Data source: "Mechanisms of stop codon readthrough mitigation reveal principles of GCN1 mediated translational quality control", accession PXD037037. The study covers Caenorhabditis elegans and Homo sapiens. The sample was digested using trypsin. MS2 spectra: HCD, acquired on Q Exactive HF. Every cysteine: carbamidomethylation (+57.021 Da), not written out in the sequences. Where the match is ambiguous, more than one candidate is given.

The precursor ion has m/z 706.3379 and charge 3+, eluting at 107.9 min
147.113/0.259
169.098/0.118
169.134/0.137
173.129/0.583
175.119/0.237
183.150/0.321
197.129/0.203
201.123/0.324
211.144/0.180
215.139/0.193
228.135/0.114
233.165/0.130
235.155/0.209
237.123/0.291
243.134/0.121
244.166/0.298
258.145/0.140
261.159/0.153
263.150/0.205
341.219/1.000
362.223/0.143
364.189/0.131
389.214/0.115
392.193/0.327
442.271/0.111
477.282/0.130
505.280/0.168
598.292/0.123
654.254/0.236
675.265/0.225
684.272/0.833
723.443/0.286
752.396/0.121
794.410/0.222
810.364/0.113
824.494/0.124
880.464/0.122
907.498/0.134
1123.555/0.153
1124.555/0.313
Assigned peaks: 147.11 is y1 +K; 244.17 is y2 +P; 341.22 is y3 +P; 442.27 is y4 +T; 723.44 is y7 +PAL; 362.22 is y7²⁺; 824.49 is y8 +T; 201.12 is b2 +SL; 364.19 is b3 +Y; 173.13 is a2
Call: SLYYGNM[Oxidation]M[Oxidation]SDVTPALTPPK
Certainty: 90%
Alternatives: nothing close
PTMs: oxidation on M7 and oxidation on M8
Monoisotopic mass: 2115.9857 Da
Error: +2.9 ppm
Share of listed intensity explained: 35%
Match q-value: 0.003
From protein: Calnexin (cnx-1, P34652)
Location: 248-266
Precursor neutral mass: 2115.992 Da